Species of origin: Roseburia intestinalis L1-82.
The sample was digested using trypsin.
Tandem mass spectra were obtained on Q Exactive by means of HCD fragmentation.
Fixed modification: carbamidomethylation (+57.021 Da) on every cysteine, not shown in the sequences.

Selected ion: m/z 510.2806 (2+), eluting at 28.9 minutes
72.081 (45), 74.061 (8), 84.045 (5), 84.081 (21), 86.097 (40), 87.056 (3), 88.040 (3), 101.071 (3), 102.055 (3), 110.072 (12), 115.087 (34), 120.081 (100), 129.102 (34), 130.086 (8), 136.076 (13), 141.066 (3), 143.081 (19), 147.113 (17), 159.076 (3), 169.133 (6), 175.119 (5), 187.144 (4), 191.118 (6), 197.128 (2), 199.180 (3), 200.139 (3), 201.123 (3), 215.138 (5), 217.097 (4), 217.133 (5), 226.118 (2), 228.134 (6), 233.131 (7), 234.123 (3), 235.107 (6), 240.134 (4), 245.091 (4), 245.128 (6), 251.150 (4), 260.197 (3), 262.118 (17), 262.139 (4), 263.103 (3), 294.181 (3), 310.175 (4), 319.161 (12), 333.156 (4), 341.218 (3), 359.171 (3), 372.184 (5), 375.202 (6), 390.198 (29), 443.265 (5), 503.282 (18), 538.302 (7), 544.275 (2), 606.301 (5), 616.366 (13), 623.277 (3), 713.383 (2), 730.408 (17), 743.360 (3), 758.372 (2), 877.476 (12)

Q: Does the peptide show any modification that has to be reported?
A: No modification to report.

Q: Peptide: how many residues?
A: Its length is 10 residues.

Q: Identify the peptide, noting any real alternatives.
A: AAFNLIAGDK
Conf.: high

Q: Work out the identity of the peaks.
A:
84.081  K-NH3 immonium
86.097  L/I immonium
87.056  N immonium
88.040  D immonium
115.087  a2
120.081  F immonium
129.102  y1-H2O
130.086  y1-NH3
143.081  b2
147.113  y1
200.139  internal-NL-CO
228.134  internal-NL
234.123  internal-FN-CO
262.118  internal-FN
262.139  y2
319.161  y3
333.156  internal-AFN
341.218  internal-NLI
372.184  y4-H2O
375.202  internal-FNL
390.198  y4
503.282  y5
616.366  y6
713.383  y7-NH3
730.408  y7
877.476  y8

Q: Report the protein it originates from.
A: Aminotransferase, class V (ROSINTL182_08085, C7GDT3), residues 254 to 263; it is shared, with other genes numbering 1.

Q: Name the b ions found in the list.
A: b2.

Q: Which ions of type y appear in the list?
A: y1, y2, y3, y4, y5, y6, y7 and y8.

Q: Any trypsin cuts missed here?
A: Count: 0.